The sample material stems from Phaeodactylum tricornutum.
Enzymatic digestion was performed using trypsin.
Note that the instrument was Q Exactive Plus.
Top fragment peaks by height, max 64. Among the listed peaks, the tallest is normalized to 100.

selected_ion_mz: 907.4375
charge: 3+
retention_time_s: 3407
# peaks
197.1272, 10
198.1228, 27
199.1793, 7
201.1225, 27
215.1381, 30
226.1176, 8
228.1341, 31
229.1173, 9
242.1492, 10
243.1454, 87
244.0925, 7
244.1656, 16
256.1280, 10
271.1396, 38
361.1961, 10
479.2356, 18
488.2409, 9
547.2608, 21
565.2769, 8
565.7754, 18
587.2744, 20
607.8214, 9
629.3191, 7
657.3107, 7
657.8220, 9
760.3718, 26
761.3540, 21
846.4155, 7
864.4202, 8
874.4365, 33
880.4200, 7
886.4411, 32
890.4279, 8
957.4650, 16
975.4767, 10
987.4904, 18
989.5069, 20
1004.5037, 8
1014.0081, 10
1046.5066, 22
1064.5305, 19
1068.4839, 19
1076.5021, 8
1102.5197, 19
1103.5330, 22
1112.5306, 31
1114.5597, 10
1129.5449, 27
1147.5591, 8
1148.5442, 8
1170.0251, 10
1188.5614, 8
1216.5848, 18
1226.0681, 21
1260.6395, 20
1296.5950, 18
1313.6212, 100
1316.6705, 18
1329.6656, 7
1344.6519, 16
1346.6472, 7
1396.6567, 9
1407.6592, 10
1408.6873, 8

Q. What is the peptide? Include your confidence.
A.
1. RLSDDSSLTATLM[Oxidation]PNDNLNVE[Carbamidomethyl]WR: strong

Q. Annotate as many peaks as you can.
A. {"y2+": 361.1961, "y3+": 547.2608, "y5+": 760.3718, "y7+": 987.4904, "y8+": 1102.5197, "y9+": 1216.5848, "y10+": 1313.6212, "y10++": 657.3107, "y21++": 1226.0681, "b5+": 587.2744, "b7+": 761.3540, "b8+": 874.4365, "b9+": 975.4767, "b9++": 488.2409, "b10+": 1046.5066, "b11+": 1147.5591, "b12+": 1260.6395, "b13+": 1407.6592, "y10-NH3+": 1296.5950, "y11-CH4SO+": 1396.6567, "y14-H2O++": 864.4202, "b9-H2O+": 957.4650, "b9-H2O++": 479.2356, "b11-H2O+": 1129.5449, "b11-H2O++": 565.2769, "b11-NH3++": 565.7754, "internal LT-H2O": 197.1272, "internal LS": 201.1225, "internal LT": 215.1381, "internal NL": 228.1341}

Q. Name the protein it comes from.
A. Gfo/Idh/MocA-like oxidoreductase N-terminal domain-containing protein (PHATRDRAFT_49287, B7GA38), residues 211 to 233; it is shared, with other genes numbering 1.

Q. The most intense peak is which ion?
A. m/z 1313.6212 is assigned as y10+, that is, the last 10 residues (PNDNLNVEWR), charge 1+.

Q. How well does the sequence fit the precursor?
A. Error in ppm: +1.3 (calculated m/z 907.4363).

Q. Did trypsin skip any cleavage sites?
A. After R1; 1 in total.